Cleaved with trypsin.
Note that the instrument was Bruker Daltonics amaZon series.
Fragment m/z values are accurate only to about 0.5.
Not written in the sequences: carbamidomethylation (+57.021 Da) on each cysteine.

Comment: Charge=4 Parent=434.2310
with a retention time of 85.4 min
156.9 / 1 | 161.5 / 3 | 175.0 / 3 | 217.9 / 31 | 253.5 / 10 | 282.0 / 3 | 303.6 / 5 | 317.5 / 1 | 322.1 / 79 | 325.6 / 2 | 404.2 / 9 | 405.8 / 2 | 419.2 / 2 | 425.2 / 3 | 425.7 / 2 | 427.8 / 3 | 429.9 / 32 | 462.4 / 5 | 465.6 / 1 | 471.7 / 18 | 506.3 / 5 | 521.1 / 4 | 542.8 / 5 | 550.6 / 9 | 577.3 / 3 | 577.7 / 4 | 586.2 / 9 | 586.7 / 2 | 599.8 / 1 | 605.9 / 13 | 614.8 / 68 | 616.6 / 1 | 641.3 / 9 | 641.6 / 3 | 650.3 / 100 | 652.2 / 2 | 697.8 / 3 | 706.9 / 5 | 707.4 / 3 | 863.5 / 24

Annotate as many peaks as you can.
161.5 = y2++, 175.0 = y1, 217.9 = y3++, 253.5 = y4++, 322.1 = y2, 325.6 = y6++, 429.9 = parent-H2O++++, 471.7 = b13+++, 506.3 = y4, 521.1 = b4, 542.8 = b9++, 550.6 = y10++, 577.3 = b10-H2O++, 586.2 = b10++, 605.9 = b11-H2O++, 614.8 = b11++, 641.3 = b12-H2O++, 650.3 = y6, 697.8 = b13-H2O++, 706.9 = b13++

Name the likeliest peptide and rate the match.
1. DKYNIAHIESGAIFR (confidence 0.99)

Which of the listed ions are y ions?
y1, y2, y3, y4, y6 and y10.